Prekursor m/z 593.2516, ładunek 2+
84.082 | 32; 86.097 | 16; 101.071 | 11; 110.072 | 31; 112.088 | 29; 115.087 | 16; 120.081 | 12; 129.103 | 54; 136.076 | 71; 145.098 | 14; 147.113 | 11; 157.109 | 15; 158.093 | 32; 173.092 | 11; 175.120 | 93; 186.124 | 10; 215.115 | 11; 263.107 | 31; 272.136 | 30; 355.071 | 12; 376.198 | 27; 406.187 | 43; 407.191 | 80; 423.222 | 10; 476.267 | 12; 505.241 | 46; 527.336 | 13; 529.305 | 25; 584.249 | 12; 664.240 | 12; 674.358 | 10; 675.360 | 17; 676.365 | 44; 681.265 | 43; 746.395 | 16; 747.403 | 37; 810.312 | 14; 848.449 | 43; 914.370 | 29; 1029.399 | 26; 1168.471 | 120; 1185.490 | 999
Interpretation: RDYMDESGGR (high)
PTMs: none
Theoretical neutral mass: 1184.4880 Da
Intensity explained: 22%
Precursor neutral mass: 1184.489 Da
Residues the ladder does not order: Y3-D5, S7-G9
Assigned peaks: 112.088 immonium R-NH3, 136.076 immonium Y, 157.109 y1-H2O, 158.093 y1-NH3, 175.120 y1, 215.115 y2-NH3, 272.136 b2, 376.198 y4, 505.241 y5, 584.249 precursor-H2O(2+), 664.240 b5-NH3, 681.265 b5, 810.312 b6, 914.370 y8, 1029.399 y9

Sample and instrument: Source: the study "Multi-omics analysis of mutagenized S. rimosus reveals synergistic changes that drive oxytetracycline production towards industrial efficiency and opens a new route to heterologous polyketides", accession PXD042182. The origin of the sample is Streptomyces rimosus subsp. rimosus. The sample: material: cells. Digestion was done with trypsin. The spectra were recorded on Q Exactive HF. Fragments with a clear isotope pattern were recalculated as singly charged ions.